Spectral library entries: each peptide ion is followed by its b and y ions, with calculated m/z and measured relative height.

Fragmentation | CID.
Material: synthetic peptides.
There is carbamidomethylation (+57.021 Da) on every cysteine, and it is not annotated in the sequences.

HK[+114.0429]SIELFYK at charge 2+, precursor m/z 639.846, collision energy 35
899.487;100 = y7+
969.515;60 = b7+
571.316;51 = y8++
380.204;42 = b2+
570.329;36 = y4+
1132.579;32 = b8+
310.176;31 = y2+
709.363;27 = b5+
1141.625;26 = y8+
457.245;24 = y3+
822.447;23 = b6+
699.371;12 = y5+
812.455;12 = y6+
485.261;9 = b7++
580.320;8 = b4+
566.793;7 = b8++
467.236;4 = b3+
411.727;3 = b6++
450.247;2 = y7++
350.189;1 = y5++
406.731;1 = y6++

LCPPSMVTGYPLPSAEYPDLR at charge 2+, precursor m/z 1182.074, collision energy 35
1045.517;100 = y19++
1257.647;18 = y11+
1047.510;10 = y9+
1578.780;5 = y14+
1106.501;4 = b10+
1477.732;4 = y13+
1677.848;3 = y15+
663.346;2 = y5+
1316.638;2 = b12+
1420.711;2 = y12+
500.283;1 = y4+
1125.532;1 = y20++

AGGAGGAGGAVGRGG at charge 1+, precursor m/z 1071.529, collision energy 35
939.476;100 = b13+
943.470;27 = y13+
996.497;20 = b14+
886.449;18 = y12+
726.353;17 = b11+
815.412;17 = y11+
701.369;15 = y9+
627.284;14 = b10+
573.310;13 = y7+
630.332;13 = y8+
758.390;13 = y10+
371.167;8 = b6+
556.247;8 = b9+
346.183;5 = y4+
499.226;5 = b8+
516.289;5 = y6+
783.374;5 = b12+
442.204;4 = b7+
445.252;4 = y5+
1000.492;3 = y14+

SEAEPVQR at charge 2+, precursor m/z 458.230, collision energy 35
499.299;100 = y4+
699.378;83 = y6+
417.162;48 = b4+
217.082;47 = b2+
628.341;23 = y5+
288.119;17 = b3+
350.193;10 = y6++
414.714;7 = y7++
303.178;5 = y2+
175.119;4 = y1+
402.246;3 = y3+
613.283;3 = b6+
250.153;2 = y4++
514.214;2 = b5+
741.341;2 = b7+

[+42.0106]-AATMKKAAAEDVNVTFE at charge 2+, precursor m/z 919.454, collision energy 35
1130.551;100 = b11+
1015.524;98 = b10+
815.444;89 = b8+
1229.620;88 = b12+
772.393;85 = b15++
886.482;83 = b9+
721.869;74 = b14++
744.407;64 = b7+
672.335;57 = b13++
845.927;53 = b16++
1442.731;53 = b14+
673.370;43 = b6+
708.356;34 = y6+
1343.662;34 = b13+
615.313;24 = b12++
1293.632;24 = y12+
827.411;23 = y15++
823.383;22 = y7+
396.177;21 = y3+
565.779;20 = b11++
609.288;17 = y5+
286.140;16 = b3+
1023.463;16 = y9+
417.180;15 = b4+
862.930;14 = y16++
295.129;13 = y2+
443.744;13 = b9++
1421.727;12 = y13+
495.245;11 = y4+
1094.500;10 = y10+
711.367;9 = y13++
952.426;9 = y8+
1543.778;8 = b15+
1165.537;6 = y11+
1552.768;5 = y14+
508.266;4 = b10++
545.275;4 = b5+
647.320;4 = y12++
776.887;4 = y14++

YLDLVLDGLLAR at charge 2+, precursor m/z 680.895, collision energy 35
757.457;100 = y7+
604.334;77 = b5+
644.373;52 = y6+
856.525;52 = y8+
529.346;41 = y5+
717.418;31 = b6+
1084.636;30 = y10+
505.266;27 = b4+
1002.551;27 = b9+
832.445;25 = b7+
359.240;24 = y3+
392.182;20 = b3+
1115.635;20 = b10+
472.324;14 = y4+
246.156;13 = y2+
969.609;11 = y9+
889.467;8 = b8+
1186.672;8 = b11+
277.155;7 = b2+
599.364;7 = y11++
379.232;3 = y7++
485.308;3 = y9++
542.822;1 = y10++

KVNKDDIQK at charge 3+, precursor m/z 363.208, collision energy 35
480.261;100 = y8++
430.727;50 = y7++
471.256;42 = b8++
342.214;33 = b3+
350.685;33 = b6++
388.255;25 = y3+
147.113;17 = y1+
407.227;17 = b7++
470.309;17 = b4+
503.282;17 = y4+
293.171;8 = b5++

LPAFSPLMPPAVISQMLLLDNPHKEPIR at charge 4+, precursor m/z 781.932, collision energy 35
857.459;100 = b8+
1086.104;55 = y19++
895.983;50 = y15++
1134.630;50 = y20++
722.917;41 = y12++
952.525;36 = y16++
726.419;32 = b7+
852.467;23 = y14++
666.375;18 = y11++
870.482;18 = y23+++
553.291;14 = y9++
724.405;14 = y19+++
972.194;14 = y26+++
1037.578;14 = y18++
1221.670;14 = b12+
609.833;9 = y10++
635.352;9 = y16+++
668.375;9 = y17+++
871.143;9 = b24+++
954.512;9 = b9+
1002.059;9 = y17++
1051.564;9 = b10+
1122.602;9 = b11+
390.230;5 = y6++
438.756;5 = y7++
692.054;5 = y18+++
899.492;5 = y24+++
990.548;5 = y8+

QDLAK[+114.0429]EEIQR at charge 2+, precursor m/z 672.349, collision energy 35
545.304;100 = y4+
550.807;92 = y8++
416.262;70 = y3+
303.178;60 = y2+
494.265;53 = y7++
916.485;50 = y6+
458.746;49 = y6++
608.320;33 = y9++
1041.521;31 = b8+
428.214;27 = b4+
799.394;27 = b6+
357.177;24 = b3+
1100.606;22 = y8+
585.293;16 = b9++
928.437;16 = b7+
987.522;16 = y7+
1169.580;15 = b9+
464.722;12 = b7++
521.264;11 = b8++
400.201;7 = b6++
1215.633;7 = y9+
674.347;5 = y5+
244.093;4 = b2+
335.680;2 = b5++

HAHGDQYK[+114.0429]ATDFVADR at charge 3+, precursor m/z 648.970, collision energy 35
526.239;100 = b8++
561.757;77 = b9++
894.432;63 = y8+
823.394;59 = y7+
607.320;43 = y5+
612.281;43 = b10++
518.211;36 = b5+
722.347;33 = y6+
868.903;31 = y14++
809.333;29 = b7+
669.795;24 = b11++
743.329;21 = b12++
361.183;16 = y3+
460.251;16 = y4+
800.374;14 = y13++
568.788;13 = y9++
792.863;13 = b13++
828.382;9 = b14++
209.103;8 = b2+
885.895;8 = b15++
405.170;6 = b7++
714.349;6 = y11++
904.422;6 = y15++
771.863;5 = y12++
1136.569;5 = y9+
323.638;4 = b6++
346.162;4 = b3+
290.146;3 = y2+
361.677;3 = y6++
403.184;3 = b4+
1051.470;3 = b8+
259.609;2 = b5++
412.201;2 = y7++
447.719;2 = y8++
1122.508;1 = b9+